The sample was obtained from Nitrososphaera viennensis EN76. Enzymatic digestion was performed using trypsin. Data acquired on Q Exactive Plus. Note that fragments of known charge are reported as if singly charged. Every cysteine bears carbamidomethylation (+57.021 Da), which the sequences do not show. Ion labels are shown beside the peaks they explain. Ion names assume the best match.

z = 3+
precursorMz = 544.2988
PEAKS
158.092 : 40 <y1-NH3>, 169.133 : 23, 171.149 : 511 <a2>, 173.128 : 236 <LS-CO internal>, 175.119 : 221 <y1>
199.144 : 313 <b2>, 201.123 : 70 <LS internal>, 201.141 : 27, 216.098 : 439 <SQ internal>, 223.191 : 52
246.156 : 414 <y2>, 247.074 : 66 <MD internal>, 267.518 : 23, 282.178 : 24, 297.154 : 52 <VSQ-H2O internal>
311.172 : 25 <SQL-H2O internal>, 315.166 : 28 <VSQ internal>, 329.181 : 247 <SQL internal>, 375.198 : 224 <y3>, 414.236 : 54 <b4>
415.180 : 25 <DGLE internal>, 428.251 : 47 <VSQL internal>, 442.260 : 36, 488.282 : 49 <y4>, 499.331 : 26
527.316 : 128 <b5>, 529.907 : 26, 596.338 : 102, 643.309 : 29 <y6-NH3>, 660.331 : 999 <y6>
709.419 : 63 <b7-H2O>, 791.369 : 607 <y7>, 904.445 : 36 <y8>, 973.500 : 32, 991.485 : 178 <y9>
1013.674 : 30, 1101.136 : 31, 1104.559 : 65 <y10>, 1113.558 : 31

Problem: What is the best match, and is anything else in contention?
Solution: VVSQLLSLMDGLEAR (confident, 99%)

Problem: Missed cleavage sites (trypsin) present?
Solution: Zero.

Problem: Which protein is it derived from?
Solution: AAA family ATPase, CDC48 subfamily protein (cdc48-6, A0A060HU21), residues 297 to 311.

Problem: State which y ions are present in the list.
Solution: y1, y2, y3, y4, y6, y7, y8, y9 and y10.

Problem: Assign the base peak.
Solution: Identity of m/z 660.331: y6 - the last 6 residues (DGLEAR), charge 1+.